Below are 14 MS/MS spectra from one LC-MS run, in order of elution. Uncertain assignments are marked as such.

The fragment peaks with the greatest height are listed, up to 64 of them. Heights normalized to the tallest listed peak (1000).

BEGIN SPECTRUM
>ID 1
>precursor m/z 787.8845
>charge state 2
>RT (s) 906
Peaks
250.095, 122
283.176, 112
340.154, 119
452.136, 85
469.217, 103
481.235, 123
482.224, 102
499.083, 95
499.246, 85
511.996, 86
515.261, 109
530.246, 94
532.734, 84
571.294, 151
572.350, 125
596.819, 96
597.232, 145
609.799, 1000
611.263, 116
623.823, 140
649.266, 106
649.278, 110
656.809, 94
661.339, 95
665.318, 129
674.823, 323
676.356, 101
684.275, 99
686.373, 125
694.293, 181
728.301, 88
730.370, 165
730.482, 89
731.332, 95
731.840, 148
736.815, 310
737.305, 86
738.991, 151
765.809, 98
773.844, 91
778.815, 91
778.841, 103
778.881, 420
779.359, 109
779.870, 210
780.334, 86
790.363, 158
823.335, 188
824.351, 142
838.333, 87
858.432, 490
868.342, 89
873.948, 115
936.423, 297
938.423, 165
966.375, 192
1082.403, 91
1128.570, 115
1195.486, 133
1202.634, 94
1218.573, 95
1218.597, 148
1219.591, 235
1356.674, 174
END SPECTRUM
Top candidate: LNEPGKLENC[Carbamidomethyl]SGTR
How sure: 0.90
Mods: carbamidomethylation on C10
Cleavages seen: 5 of 13
Residues the ladder does not order: N2-E3, P4-K6, N9-R14
Peak annotations:
mz,ion
609.80,y11(2+)
778.88,precursor-H2O(2+)
936.42,y8
823.34,y7
694.29,y6
731.84,y13(2+) iso1
1218.60,y11
665.32,y12-H2O(2+)
340.15,b3-NH3
283.18,PGK internal
779.36,precursor-NH3(2+)
731.33,y13(2+)

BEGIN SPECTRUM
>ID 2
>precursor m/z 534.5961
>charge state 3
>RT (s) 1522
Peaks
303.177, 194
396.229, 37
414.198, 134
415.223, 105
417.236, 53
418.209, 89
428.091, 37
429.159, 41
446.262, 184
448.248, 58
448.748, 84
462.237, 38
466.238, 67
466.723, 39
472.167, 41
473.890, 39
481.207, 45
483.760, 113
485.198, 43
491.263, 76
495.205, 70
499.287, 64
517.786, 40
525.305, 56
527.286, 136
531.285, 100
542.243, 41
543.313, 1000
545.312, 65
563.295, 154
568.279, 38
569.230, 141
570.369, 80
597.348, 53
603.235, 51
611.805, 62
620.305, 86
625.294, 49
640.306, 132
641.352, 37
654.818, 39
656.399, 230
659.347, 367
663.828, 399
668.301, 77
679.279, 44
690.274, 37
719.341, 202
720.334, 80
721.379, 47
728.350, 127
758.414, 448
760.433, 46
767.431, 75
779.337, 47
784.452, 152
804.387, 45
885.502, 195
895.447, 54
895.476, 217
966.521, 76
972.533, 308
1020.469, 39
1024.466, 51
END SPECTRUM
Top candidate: FQSDGTAHVQIDQR
How sure: 0.99
Mods: none
Cleavages seen: 9 of 13
Residues the ladder does not order: F1-Q2, D4-T6, Q13-R14
Peak annotations:
mz,ion
758.41,y6
663.83,y12(2+)
659.35,y5
895.48,y7
719.34,y13-NH3(2+)
303.18,y2
483.76,y8(2+)
531.29,y4
418.21,y3
620.31,y11(2+)
966.52,y8
611.81,y11-NH3(2+)
448.25,y7(2+)
654.82,y12-H2O(2+)
690.27,b7-NH3

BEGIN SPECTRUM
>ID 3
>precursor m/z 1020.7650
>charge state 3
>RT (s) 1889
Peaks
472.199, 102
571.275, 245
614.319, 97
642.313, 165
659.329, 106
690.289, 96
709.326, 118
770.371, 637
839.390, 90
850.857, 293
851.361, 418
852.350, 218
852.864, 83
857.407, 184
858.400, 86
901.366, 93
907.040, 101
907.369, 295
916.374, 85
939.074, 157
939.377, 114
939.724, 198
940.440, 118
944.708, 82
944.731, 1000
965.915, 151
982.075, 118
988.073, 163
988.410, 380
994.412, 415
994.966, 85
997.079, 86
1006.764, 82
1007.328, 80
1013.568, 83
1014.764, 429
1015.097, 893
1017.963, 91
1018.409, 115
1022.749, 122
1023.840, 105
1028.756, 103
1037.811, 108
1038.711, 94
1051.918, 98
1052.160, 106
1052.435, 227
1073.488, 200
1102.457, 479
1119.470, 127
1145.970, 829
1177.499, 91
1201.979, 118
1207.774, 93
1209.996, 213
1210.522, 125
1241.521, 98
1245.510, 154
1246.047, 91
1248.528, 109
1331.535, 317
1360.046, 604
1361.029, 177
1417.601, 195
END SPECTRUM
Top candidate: VEIGGDAQSTDGTEPSHMHTADDENYQR
How sure: 0.99
Mods: none
Cleavages seen: 15 of 27
Residues the ladder does not order: V1-E2, G5-D6, T13-E14, P15-H17, H19-A21, E24-R28
Peak annotations:
mz,ion
944.73,y26(3+)
1015.10,precursor-NH3(3+)
1145.97,y20(2+)
770.37,b8
1360.05,y25(2+)
1102.46,y19(2+)
1014.76,precursor-H2O(3+)
851.36,y14(2+) iso1
994.41,y17(2+)
1331.54,y24(2+)
907.37,y25(3+) iso1
850.86,y14(2+)
571.28,b6
1052.44,b21-H2O(2+)
1210.00,y21(2+)
1073.49,b11
857.41,b9
642.31,b7
1245.51,y22(2+)
965.92,y16(2+)
709.33,y5
940.44,b10-H2O
939.38,y7
1248.53,y10
907.04,y25(3+)
1051.92,y18(2+)
614.32,a7
690.29,y11(2+)
839.39,b9-H2O

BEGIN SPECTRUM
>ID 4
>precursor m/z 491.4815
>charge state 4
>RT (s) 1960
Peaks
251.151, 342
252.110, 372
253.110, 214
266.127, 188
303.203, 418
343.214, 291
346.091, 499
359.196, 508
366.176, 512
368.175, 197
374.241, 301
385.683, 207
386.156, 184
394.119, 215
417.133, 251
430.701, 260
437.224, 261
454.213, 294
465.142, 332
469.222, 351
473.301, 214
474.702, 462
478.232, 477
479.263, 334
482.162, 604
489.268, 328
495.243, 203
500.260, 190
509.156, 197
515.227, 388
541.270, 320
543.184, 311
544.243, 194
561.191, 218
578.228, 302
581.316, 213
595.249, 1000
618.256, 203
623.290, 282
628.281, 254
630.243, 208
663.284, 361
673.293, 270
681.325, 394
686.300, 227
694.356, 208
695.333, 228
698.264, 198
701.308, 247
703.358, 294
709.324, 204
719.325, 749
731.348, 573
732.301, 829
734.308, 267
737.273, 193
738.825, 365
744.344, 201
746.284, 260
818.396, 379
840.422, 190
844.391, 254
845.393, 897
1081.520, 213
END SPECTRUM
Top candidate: NHDDLHLHVYDDDAVGK
How sure: 0.99
Mods: none
Cleavages seen: 10 of 16
Residues the ladder does not order: N1-H2, H8-V9, V15-K17
Peak annotations:
mz,ion
595.25,b5
845.39,b7
732.30,b6
719.33,y7
482.16,b4
366.18,DLH internal
346.09,DDD internal
303.20,y3
515.23,HVYD internal
252.11,b2
479.26,DLHL internal
465.14,b4-NH3
489.27,y5
541.27,b9(2+)
578.23,b5-NH3
374.24,y4
701.31,y7-H2O
1081.52,b9
509.16,YDDD internal

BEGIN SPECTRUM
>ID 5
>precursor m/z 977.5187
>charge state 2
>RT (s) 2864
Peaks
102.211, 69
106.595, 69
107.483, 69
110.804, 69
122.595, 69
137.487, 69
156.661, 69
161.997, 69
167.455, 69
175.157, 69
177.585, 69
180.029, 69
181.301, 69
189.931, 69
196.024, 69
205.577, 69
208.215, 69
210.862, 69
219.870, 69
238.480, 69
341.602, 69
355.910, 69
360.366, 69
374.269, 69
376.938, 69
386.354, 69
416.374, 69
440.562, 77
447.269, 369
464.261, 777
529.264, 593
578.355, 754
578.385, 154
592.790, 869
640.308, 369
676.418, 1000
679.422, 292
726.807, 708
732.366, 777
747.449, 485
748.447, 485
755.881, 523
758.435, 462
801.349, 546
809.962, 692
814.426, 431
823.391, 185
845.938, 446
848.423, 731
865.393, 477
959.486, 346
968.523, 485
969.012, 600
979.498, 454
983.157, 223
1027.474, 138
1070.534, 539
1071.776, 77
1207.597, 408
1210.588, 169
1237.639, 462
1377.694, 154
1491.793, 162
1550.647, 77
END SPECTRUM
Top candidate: LNVHIVAHTHDDVGWLK
How sure: 0.70
Other possibilities: INVHIVAHTHDDVGWLK (prob. 0.20)
Leucine and isoleucine cannot be told apart here.
Peak annotations for the leading candidate:
mz,ion
676.42,b6
464.26,b4
969.01,precursor-NH3(2+)
1070.53,y9
747.45,b7
968.52,precursor-H2O(2+)
1237.64,b11
814.43,y14(2+)
1207.60,y10
1377.69,y12

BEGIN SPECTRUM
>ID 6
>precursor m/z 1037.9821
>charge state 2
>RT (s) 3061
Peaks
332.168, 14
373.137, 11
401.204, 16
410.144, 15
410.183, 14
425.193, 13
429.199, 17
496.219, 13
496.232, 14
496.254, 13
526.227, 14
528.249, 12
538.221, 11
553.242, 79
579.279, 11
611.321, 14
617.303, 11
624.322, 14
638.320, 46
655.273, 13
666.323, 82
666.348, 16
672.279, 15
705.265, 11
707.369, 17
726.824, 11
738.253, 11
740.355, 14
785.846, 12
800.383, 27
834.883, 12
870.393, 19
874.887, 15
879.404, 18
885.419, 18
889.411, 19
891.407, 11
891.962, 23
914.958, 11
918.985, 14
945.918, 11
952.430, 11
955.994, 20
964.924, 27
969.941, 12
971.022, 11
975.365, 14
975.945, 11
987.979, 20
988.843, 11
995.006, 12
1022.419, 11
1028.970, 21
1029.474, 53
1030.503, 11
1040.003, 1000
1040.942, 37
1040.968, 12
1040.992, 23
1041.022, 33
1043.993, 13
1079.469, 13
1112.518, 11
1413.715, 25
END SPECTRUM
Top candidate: ALDEQDKYDKEM[Oxidation]LSM[Oxidation]VK
How sure: 0.90
Mods: oxidation on M12 and oxidation on M15
Cleavages seen: 7 of 16
Residues the ladder does not order: A1-L2, D3-E4, Q5-D6, D9-E11, M12-V16
Peak annotations:
mz,ion
1029.47,precursor-NH3(2+)
800.38,b7
964.92,b16(2+)
1028.97,precursor-H2O(2+)
879.40,y14-H2O(2+)
429.20,b4
672.28,b6
740.36,y6
945.92,y15(2+)
1112.52,y9

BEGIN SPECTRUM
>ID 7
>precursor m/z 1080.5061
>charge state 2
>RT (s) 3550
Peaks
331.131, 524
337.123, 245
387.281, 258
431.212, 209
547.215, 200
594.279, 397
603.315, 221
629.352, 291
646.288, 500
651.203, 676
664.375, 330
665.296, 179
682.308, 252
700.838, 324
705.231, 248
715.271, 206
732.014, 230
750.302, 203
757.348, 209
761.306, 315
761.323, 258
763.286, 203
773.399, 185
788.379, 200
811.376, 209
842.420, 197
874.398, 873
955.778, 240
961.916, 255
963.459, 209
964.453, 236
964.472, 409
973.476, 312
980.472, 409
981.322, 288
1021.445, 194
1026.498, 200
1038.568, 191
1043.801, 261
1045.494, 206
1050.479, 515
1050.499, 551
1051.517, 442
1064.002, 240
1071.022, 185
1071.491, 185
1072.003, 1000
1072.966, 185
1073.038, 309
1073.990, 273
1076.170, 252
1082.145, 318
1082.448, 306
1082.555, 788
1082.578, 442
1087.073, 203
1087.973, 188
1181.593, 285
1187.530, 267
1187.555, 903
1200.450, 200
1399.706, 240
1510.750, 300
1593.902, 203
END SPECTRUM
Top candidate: MAGASEVDIVHSGLEQTMER
How sure: 0.90
Mods: none
Cleavages seen: 7 of 19
Residues the ladder does not order: M1-E6, G13-R20
Peak annotations:
mz,ion
1072.00,precursor-NH3(2+)
1187.56,y10
874.40,b9
1050.48,y9
646.29,b7
594.28,y10(2+)
761.31,b8
973.48,b10
1399.71,y12
963.46,y8
547.22,b6
1071.49,precursor-H2O(2+)

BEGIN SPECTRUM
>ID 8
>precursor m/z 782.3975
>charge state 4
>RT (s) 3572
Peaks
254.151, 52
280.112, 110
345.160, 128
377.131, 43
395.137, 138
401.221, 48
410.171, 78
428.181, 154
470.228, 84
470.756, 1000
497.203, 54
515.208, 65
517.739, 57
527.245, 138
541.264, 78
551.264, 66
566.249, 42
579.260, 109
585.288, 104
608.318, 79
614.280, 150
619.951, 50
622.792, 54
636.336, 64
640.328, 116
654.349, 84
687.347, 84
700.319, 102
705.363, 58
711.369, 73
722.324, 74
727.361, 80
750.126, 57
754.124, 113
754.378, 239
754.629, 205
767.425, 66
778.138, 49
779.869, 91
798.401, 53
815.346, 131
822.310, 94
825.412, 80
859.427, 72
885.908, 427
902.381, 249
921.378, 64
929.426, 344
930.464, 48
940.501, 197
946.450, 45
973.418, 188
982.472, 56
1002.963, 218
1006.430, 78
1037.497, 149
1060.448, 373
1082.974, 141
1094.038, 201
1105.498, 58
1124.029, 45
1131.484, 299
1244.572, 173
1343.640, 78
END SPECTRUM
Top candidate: IPENSIILFHAC[Carbamidomethyl]AHNPTGVDPRPEQWK
How sure: 0.90
Mods: carbamidomethylation on C12
Cleavages seen: 9 of 26
Residues the ladder does not order: P2-S5, F9-A11, C12-N15, P16-D20, P21-R22, P23-K27
Peak annotations:
mz,ion
470.76,y7(2+)
754.38,y26(4+) iso1
754.63,y26(4+) iso2
1094.04,b20(2+)
940.50,y7
428.18,PENS internal
754.12,y26(4+)
654.35,b6
687.35,y5
470.23,PTGVD internal
608.32,PRPEQ internal
541.26,b5
859.43,b15(2+)
767.43,b7
636.34,b6-H2O
705.36,y12(2+)
778.14,precursor-NH3(4+)
946.45,y16(2+)
1124.03,y19(2+)

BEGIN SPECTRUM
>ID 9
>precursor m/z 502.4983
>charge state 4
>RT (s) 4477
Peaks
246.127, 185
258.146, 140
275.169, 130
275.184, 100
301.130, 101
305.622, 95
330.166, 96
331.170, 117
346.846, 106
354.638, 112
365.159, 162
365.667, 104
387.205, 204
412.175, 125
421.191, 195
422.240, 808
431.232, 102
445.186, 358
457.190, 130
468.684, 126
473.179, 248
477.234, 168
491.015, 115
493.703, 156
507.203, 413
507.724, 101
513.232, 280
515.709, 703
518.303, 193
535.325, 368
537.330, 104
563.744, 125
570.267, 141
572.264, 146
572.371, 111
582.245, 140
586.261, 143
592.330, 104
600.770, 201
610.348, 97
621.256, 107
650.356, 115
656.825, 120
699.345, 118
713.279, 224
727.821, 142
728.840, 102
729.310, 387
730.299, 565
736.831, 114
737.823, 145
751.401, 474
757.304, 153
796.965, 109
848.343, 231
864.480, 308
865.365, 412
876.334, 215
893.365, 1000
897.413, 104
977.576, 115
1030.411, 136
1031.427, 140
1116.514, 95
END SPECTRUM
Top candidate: C[Carbamidomethyl]IFHGDYHILTDIFQK
How sure: 0.99
Mods: carbamidomethylation on C1
Cleavages seen: 10 of 15
Residues the ladder does not order: C1-F3, H4-D6, Q15-K16
Peak annotations:
mz,ion
893.37,b7
422.24,y3
515.71,b8(2+)
730.30,b6
751.40,y6
865.37,a7
535.33,y4
864.48,y7
473.18,HGDY internal
421.19,b3
518.30,y4-NH3
246.13,a2
477.23,TDIF internal
572.26,b9(2+)
727.82,b12-H2O(2+)
258.15,y2-NH3
1030.41,b8
275.17,y2
650.36,y5
977.58,y8
736.83,b12(2+)
301.13,YH internal
330.17,LTD internal

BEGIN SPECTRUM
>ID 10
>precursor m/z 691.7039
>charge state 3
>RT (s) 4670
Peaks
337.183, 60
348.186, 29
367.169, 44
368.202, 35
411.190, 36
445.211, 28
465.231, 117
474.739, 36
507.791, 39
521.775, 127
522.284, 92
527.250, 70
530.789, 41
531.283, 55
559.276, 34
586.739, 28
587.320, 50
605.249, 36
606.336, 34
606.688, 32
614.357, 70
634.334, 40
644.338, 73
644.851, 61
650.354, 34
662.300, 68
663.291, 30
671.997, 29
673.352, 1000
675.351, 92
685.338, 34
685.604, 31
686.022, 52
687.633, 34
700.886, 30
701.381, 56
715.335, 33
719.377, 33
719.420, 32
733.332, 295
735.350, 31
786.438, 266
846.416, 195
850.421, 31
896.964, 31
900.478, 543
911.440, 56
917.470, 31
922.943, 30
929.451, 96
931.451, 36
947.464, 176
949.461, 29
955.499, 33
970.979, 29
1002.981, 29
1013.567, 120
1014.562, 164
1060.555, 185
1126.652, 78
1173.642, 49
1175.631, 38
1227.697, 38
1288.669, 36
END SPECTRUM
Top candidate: KC[Carbamidomethyl]PFEAITIINLPSNLDK
How sure: 0.90
Mods: carbamidomethylation on C2
Cleavages seen: 8 of 17
Residues the ladder does not order: K1-E5, P13-K18
Peak annotations:
mz,ion
673.35,y6
900.48,y8
733.33,b6
786.44,y7
846.42,b7
1060.56,b9
947.46,b8
521.78,b9-H2O(2+)
1013.57,y9
465.23,b8-H2O(2+)
929.45,b8-H2O
1126.65,y10
644.34,b11(2+)
527.25,PSNLD internal
614.36,y11(2+)
662.30,b5
337.18,y6(2+)
686.02,precursor-NH3(3+)
587.32,b10(2+)
1173.64,b10
367.17,b6(2+)
1227.70,y11
559.28,y5-NH3
715.34,b6-H2O
955.50,b17-NH3(2+)
700.89,b12(2+)
445.21,PFEA internal

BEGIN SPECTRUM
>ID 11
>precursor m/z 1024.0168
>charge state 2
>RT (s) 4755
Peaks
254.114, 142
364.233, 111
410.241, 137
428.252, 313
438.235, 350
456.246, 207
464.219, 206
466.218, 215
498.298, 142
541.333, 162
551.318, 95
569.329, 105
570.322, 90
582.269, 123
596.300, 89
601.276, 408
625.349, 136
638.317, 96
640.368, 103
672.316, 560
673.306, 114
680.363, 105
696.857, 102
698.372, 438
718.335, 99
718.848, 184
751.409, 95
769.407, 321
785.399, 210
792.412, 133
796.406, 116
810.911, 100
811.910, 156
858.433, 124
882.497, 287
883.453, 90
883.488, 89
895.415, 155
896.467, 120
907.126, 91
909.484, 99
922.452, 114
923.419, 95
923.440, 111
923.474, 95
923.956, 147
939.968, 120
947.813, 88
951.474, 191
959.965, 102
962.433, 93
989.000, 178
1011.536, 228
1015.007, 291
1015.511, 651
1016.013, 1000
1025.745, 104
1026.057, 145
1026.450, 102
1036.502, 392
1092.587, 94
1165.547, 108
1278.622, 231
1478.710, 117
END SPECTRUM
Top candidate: APSSLLEALENHLAHMEGK
How sure: 0.99
Mods: none
Cleavages seen: 13 of 18
Residues the ladder does not order: A1-P2, S4-L5, M16-K19
Peak annotations:
mz,ion
1016.01,precursor-NH3(2+) iso1
1015.51,precursor-NH3(2+)
672.32,y6
698.37,b7
601.28,y5
1036.50,y9
438.24,b5-H2O
769.41,b8
428.25,a5
1015.01,precursor-H2O(2+)
882.50,b9
1278.62,y11
1011.54,b10
785.40,y7
456.25,b5
464.22,y4
541.33,a6
792.41,b15(2+)
896.47,y16(2+)
939.97,y17(2+)
1478.71,y13
796.41,y14(2+)
922.45,y8
1165.55,y10
680.36,b7-H2O
569.33,b6
551.32,b6-H2O
751.41,b8-H2O

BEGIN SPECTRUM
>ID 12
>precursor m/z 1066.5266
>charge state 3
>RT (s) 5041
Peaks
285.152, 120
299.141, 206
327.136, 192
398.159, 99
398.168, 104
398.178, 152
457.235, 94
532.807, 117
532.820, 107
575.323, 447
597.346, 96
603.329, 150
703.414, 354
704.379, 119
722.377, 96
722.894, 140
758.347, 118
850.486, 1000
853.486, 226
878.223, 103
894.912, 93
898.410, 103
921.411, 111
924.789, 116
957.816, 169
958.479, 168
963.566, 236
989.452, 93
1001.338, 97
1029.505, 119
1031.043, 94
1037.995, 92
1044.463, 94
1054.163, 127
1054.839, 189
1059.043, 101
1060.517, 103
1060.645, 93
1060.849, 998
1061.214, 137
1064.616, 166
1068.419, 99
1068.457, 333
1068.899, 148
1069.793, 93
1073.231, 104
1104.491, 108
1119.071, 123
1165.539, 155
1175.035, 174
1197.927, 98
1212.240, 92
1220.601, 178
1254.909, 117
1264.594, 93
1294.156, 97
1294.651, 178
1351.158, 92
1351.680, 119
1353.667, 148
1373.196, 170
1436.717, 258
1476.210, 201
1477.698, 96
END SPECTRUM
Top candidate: YYAVNFPLRDGIDDDSYETIFKPVMTK
How sure: 0.99
Mods: none
Cleavages seen: 13 of 26
Residues the ladder does not order: P7-I12, Y17-E18, P23-K27
Peak annotations:
mz,ion
850.49,y7
1060.85,precursor-NH3(3+)
575.32,y5
703.41,y6
963.57,y8
299.14,a2
327.14,b2
1220.60,y21(2+)
1294.65,y22(2+) iso1
1064.62,y9
1165.54,b20-H2O(2+)
285.15,AVN internal
758.35,b6
532.81,y9(2+)
921.41,b16(2+)
398.17,b3
1060.52,precursor-H2O(3+)
1294.16,y22(2+)
722.38,y12(2+)
894.91,y15(2+)
1351.16,y23(2+)

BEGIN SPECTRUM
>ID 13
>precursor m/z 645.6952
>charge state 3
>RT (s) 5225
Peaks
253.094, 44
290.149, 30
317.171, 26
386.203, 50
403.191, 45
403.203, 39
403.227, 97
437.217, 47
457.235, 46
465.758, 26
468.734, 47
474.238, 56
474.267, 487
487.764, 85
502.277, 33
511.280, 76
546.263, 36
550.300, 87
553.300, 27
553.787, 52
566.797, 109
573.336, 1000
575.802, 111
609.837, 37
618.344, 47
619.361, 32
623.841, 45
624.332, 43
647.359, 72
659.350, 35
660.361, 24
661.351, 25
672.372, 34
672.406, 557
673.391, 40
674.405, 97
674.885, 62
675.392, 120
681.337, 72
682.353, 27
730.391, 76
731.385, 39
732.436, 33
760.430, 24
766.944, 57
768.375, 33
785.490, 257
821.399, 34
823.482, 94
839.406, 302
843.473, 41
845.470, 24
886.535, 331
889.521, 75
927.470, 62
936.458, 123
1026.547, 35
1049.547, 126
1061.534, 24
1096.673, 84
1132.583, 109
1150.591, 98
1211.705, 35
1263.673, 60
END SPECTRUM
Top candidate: ASMLAIHDPITLVVALDR
How sure: 0.99
Mods: none
Cleavages seen: 13 of 17
Residues the ladder does not order: A1-L4, D17-R18
Peak annotations:
mz,ion
573.34,y5
672.41,y6
474.27,y4
886.54,y8
839.41,b8
785.49,y7
1049.55,b10
936.46,b9
575.80,b11(2+)
566.80,b11-H2O(2+)
1132.58,b11-H2O
1150.59,b11
403.23,y3
823.48,b16(2+)
1096.67,y10
674.89,y12(2+)
1263.67,b12
474.24,b5
386.20,y3-NH3
437.22,AIHD internal
468.73,b9(2+)
457.24,y4-NH3
253.09,HD internal
403.20,b4
1211.71,y11
821.40,b8-H2O
290.15,y2

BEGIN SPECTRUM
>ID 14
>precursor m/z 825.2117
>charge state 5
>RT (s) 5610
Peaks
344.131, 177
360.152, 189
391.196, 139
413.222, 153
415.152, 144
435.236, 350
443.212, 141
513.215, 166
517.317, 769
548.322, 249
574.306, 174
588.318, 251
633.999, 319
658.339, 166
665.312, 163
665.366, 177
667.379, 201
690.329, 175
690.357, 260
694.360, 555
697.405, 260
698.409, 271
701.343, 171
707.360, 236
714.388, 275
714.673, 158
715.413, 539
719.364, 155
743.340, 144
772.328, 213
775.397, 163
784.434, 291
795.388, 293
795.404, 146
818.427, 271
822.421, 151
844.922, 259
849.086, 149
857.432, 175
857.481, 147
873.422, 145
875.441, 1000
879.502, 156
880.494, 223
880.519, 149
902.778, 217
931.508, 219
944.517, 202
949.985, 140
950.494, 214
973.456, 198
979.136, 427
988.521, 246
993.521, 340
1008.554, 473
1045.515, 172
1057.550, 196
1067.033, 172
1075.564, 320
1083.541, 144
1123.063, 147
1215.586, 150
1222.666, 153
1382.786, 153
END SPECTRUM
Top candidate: KGIAFPTC[Carbamidomethyl]LSINNYIC[Carbamidomethyl]HFSPLVSDPDMILKDDDVVK
How sure: 0.90
Mods: carbamidomethylation on C8 and carbamidomethylation on C16
Cleavages seen: 17 of 35
Residues the ladder does not order: K1-F5, P6-T7, I11-N13, Y14-I15, C16-H17, P20-L21, S23-D24, P25-D26, M27-I28, D31-K36
Peak annotations:
mz,ion
875.44,b8
517.32,b5
694.36,y12(2+)
715.41,b7
993.52,y18(2+)
1075.56,b10
795.39,y14(2+)
818.43,y7
697.41,b7-H2O
844.92,y15(2+)
588.32,y10(2+)
988.52,b9
931.51,y8
902.78,y23(3+)
950.49,y17(2+) iso1
1057.55,b10-H2O
857.43,b8-H2O
690.33,y6
1067.03,y19(2+)
1045.52,y27(3+)
1215.59,y21(2+)
949.99,y17(2+)
391.20,NYI internal

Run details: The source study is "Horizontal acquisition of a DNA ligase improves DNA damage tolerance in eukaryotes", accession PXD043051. Taxonomy: Adineta vaga. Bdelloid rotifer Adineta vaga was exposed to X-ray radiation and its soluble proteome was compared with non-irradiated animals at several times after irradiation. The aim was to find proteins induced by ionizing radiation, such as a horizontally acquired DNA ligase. Conditions of this sample: material: whole animal soluble protein extract. The proteins underwent trypsin digestion. Mass spectrometer: timsTOF Pro.